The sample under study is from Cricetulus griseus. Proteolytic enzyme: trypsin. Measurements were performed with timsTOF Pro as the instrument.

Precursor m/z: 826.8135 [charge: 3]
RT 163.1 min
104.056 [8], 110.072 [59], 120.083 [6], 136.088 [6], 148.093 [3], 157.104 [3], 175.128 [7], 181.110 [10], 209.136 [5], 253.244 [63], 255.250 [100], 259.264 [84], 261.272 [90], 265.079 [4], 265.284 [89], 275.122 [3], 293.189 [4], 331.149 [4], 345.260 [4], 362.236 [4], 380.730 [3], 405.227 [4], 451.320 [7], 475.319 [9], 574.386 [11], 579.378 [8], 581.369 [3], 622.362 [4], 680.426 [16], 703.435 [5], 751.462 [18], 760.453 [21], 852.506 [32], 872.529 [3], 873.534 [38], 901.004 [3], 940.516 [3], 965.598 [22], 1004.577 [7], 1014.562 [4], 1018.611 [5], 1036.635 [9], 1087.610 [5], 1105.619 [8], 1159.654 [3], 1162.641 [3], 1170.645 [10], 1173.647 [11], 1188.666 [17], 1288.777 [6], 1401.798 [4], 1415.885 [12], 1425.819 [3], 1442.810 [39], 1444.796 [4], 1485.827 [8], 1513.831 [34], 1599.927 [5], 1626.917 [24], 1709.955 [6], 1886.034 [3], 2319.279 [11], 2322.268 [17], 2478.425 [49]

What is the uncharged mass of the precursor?
2477.419 Da, which is the difference m/z − 1.00728 multiplied by 3.

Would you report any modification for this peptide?
Yes, the peptide is modified: a TMTpro tag on the N-terminus and a TMTpro tag on K18.

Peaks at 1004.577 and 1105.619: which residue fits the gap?
The gap amounts to 101.042; the matching residue is threonine (T) at residue mass 101.048.

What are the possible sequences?
[TMTpro]-GIVEGLMTTVHAITATQK[TMTpro] - almost certain, 99%

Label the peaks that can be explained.
451.320 is y1, 579.378 is y2, 680.426 is y3, 751.462 is y4, 852.506 is y5, 965.598 is y6, 1036.635 is y7, 362.236 is b1, 475.319 is b2, 574.386 is b3, 703.435 is b4, 760.453 is b5, 873.534 is b6, 1004.577 is b7, 1105.619 is b8, 1442.810 is b11, 1513.831 is b12, 1626.917 is b13, 1014.562 is b17(2+), 1018.611 is y7-H2O, 1087.610 is b8-H2O, 1188.666 is b9-H2O, 1709.955 is b14-H2O, 2478.425 is precursor, 110.072 is imm H

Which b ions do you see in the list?
b1, b2, b3, b4, b5, b6, b7, b8, b11, b12, b13 and b17.

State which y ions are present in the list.
y1, y2, y3, y4, y5, y6 and y7.